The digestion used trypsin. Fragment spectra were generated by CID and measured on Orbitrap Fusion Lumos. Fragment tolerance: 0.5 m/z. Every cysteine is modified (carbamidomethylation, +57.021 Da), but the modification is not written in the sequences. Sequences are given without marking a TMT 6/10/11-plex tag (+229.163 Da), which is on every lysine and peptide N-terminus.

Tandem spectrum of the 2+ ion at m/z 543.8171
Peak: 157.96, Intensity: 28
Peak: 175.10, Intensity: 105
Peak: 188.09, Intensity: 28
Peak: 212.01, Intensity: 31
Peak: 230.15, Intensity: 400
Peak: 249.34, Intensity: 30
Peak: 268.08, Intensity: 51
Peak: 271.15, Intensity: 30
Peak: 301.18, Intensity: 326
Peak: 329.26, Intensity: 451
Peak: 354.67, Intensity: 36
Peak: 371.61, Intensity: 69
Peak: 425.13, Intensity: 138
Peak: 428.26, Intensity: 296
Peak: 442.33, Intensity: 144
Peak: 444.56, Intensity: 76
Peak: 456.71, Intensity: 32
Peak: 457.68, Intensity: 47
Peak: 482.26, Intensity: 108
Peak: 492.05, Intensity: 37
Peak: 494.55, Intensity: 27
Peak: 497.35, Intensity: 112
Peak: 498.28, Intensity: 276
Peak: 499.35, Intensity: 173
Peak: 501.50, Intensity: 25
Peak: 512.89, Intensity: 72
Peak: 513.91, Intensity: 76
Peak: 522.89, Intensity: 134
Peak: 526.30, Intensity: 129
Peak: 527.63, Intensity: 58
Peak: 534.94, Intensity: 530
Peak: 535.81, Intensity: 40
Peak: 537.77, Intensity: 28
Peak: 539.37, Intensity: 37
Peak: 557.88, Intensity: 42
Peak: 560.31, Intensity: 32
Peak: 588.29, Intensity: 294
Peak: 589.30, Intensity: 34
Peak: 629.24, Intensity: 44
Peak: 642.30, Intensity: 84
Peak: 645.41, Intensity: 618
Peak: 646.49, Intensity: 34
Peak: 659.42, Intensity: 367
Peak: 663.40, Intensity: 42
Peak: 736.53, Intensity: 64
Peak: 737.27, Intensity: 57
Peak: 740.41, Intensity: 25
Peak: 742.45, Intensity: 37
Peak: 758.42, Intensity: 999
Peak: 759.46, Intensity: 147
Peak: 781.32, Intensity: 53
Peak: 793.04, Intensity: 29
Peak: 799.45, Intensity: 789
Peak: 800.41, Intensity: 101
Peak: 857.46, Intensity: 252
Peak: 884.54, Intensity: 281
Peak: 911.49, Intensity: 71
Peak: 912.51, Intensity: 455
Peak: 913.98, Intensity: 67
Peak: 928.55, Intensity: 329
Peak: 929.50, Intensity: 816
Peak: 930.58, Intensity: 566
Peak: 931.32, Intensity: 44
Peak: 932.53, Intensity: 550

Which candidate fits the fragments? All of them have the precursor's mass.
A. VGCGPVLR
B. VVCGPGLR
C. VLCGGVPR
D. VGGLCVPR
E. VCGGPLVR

B
Matched b and y ions per candidate: 6 for A, 12 for B, 9 for C, 5 for D and 5 for E.

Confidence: very high, 99%
Identified fragments: 758.42 (y7+), 799.45 (b6+), 645.41 (b4+), 534.94 (precursor-H2O++), 912.51 (b7+), 329.26 (b1+), 659.42 (y6+), 301.18 (a1+), 428.26 (b2+), 588.29 (b3+), 884.54 (a7+), 499.35 (y5+), 759.46 (y7+ iso1), 442.33 (y4+), 482.26 (y5-NH3+), 175.10 (y1+), 800.41 (b6+ iso1), 642.30 (y6-NH3+), 742.45 (b5+), 589.30 (b3+ iso1), 646.49 (b4+ iso1), 560.31 (a3+), 271.15 (y2-NH3+), 740.41 (y7-H2O+)